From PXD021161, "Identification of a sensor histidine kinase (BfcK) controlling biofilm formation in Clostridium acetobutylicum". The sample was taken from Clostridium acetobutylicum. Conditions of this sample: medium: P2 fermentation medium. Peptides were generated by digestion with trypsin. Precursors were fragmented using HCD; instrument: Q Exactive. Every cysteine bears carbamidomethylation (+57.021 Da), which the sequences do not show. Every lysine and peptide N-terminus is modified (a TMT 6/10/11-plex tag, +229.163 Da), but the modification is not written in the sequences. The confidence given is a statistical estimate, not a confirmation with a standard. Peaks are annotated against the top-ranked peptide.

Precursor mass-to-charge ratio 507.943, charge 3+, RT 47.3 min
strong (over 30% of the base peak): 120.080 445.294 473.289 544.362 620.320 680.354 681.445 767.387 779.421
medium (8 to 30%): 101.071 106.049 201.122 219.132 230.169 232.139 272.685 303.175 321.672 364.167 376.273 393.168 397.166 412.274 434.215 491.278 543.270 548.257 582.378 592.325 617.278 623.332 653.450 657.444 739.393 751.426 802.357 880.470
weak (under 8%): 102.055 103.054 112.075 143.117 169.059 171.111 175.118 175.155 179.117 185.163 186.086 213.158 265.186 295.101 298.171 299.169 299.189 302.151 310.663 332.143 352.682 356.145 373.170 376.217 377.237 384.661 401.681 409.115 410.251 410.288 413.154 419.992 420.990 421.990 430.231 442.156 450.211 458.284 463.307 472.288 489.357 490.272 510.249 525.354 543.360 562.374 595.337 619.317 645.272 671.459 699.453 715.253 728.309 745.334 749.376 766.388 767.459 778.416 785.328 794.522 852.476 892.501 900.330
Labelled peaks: y1 +K at 376.273, y2 +S[Phospho] at 543.270, y3++ +V at 321.672, b1 +F at 377.237, b2 +N at 491.278, b3 +E at 620.320, b4 +F at 767.387, b5 +I at 880.470, y2-H3PO4 at 445.294, y3-H3PO4 at 544.362, y3-H3PO4++ at 272.685, y4-H3PO4 at 657.444, b4-H2O at 749.376, a3 at 592.325, a4 at 739.393, a5 at 852.476, int IV-CO at 185.163, int IV at 213.158, Imm-E at 102.055, Imm-F at 120.080, whole tag at 230.169
Sequence: FNEFIVS[Phospho]K (0.99)
Formula: C63[13C]8H111N12[15N]2O20P
Cleavages seen: 7 of 7
Protein match: 6,7-dimethyl-8-ribityllumazine synthase (ribH, Q97LG8)
Protein positions: 22-29
Observed mass: 1520.807 Da
Residues the ladder does not order: none